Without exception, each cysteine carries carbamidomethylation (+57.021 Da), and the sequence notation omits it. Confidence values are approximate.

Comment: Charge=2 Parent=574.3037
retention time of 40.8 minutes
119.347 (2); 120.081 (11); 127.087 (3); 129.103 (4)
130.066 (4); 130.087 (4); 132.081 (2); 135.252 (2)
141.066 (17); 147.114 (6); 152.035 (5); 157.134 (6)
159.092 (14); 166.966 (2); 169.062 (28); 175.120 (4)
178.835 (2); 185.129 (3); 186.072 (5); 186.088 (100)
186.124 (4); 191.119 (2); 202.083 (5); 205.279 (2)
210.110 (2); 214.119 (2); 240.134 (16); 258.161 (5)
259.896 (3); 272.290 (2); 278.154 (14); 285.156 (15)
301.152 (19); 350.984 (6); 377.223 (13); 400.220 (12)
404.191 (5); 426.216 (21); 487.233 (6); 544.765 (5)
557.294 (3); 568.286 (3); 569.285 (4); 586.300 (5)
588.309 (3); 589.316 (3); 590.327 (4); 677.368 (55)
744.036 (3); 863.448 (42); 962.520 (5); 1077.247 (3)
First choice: ANVWSNVVMK
Estimated probability: 0.99
Chemical formula: C51H82N14O14S
Calculated mass: 1146.5856 Da
Error: +6.3 ppm
Bond coverage: 6 of 9
Protein's organism: Homo sapiens
Measured neutral mass: 1146.593 Da
Order not fixed by the main ion series: A1-N2, S5-V7
Interpreted peaks: 129.103 = y1-18, 130.087 = y1-17, 147.114 = y1, 159.092 = immonium W, 169.062 = b2-17, 186.088 = b2, 186.124 = internal NV-28, 202.083 = internal SN, 214.119 = internal NV, 278.154 = y2, 285.156 = b3, 301.152 = internal SNV, 377.223 = y3, 400.220 = internal SNVV, 487.233 = internal NVWS, 677.368 = y6, 863.448 = y7, 962.520 = y8

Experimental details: The sample originates from Homo sapiens. The method of fragmentation was HCD.